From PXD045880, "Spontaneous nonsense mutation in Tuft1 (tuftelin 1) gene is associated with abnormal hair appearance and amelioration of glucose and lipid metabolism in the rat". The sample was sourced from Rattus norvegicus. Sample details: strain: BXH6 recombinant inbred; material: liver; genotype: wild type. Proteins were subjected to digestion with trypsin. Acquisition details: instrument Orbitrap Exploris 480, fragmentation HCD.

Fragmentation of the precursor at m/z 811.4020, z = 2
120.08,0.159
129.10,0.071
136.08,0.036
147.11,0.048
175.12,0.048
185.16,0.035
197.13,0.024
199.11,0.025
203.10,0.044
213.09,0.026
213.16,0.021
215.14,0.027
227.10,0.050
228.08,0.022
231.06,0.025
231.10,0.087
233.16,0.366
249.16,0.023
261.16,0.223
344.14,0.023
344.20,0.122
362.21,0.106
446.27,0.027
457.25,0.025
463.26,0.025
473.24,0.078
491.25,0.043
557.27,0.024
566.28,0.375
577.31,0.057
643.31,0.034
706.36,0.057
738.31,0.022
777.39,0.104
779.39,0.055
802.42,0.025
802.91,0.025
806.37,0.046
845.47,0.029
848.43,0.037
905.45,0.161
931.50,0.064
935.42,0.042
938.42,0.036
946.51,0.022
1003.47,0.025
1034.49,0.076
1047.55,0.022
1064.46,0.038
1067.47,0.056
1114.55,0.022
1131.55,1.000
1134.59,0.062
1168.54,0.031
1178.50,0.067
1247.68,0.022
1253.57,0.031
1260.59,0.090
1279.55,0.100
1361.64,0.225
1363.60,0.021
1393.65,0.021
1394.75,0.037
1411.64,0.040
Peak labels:
| m/z | ion |
|---|---|
| 175.12 | y1 |
| 446.27 | y4 |
| 577.31 | y5 |
| 706.36 | y6 |
| 777.39 | y7 |
| 848.43 | y8 |
| 905.45 | y9 |
| 1034.49 | y10 |
| 1131.55 | y11 |
| 566.28 | y11 2+ |
| 1260.59 | y12 |
| 1361.64 | y13 |
| 261.16 | b2 |
| 362.21 | b3 |
| 491.25 | b4 |
| 557.27 | y11-H2O 2+ |
| 344.20 | b3-H2O |
| 473.24 | b4-H2O |
| 233.16 | a2 |
| 463.26 | a4 |
| 197.13 | int IT-H2O |
| 199.11 | int EP-CO |
| 203.10 | int TE-CO |
| 213.09 | int TE-H2O |
| 215.14 | int IT |
| 227.10 | int EP |
| 231.10 | int TE |
| 120.08 | imm F |
Candidate peptides:
1) FITEPEGAAEMGTLR (prob. 0.99)
Modifications: none; Calculated mass: 1620.7818 Da; Precursor error: +4.7 ppm; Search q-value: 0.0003